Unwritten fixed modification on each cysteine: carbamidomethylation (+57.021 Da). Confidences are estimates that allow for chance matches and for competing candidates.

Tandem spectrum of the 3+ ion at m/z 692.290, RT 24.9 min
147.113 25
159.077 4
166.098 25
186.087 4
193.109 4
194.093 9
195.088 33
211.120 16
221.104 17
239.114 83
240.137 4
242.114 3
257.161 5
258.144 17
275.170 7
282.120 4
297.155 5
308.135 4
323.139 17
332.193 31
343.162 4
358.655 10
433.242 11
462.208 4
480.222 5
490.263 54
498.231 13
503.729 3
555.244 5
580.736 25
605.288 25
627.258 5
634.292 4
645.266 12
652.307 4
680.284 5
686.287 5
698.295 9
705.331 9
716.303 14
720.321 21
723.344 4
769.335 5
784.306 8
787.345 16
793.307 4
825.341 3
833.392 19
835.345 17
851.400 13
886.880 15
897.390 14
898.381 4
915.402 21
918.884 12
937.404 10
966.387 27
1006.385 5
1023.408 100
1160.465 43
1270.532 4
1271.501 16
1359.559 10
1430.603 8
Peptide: HTSTAM[+15.9949]AAQHGMDDDGTGQK
Assignment confidence: 0.99
Close rivals: none
Modified residues: oxidation on M6
Chemical formula: C80H127N27O34S2
Calculated monoisotopic mass: 2073.8480 Da
Matched intensity: 88%
Backbone bonds with an ion: 16 of 19
Cleavage: one end was not made by the enzyme
Order not fixed by the main ion series: H1-T2, S3-A5
Ions assigned: 1023.408 y10; 239.114 b2; 490.263 y5; 1160.465 y11; 195.088 internal HG; 332.193 y3; 966.387 y9; 605.288 y6; 580.736 y11++; 147.113 y1; 720.321 y7; 915.402 b9; 258.144 y2-NH3; 835.345 y8; 221.104 b2-H2O; 323.139 b6++; 211.120 a2; 1271.501 y12-NH3; 787.345 b8; 886.880 y18-CH4SO++; 897.390 b9-H2O; 716.303 b7; 851.400 b9-CH4SO; 498.231 b5; 645.266 b6; 918.884 y18++; 433.242 y4; 1359.559 y13; 358.655 b7++; 698.295 b7-H2O; 1430.603 y14; 784.306 b15-H2O++; 275.170 y2; 480.222 b5-H2O; 257.161 y2-H2O; 1006.385 y10-NH3; 769.335 b8-H2O; 627.258 b6-H2O; 680.284 y13++; 555.244 b11++; 686.287 prec-H2O+++; 652.307 b7-CH4SO; 723.344 b8-CH4SO; 793.307 b15++; 898.381 b9-NH3; 186.087 internal GQ; 159.077 internal GT; 308.135 b3-H2O

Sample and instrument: Proteolytic enzyme: trypsin. Instrument for these spectra: Q Exactive Plus.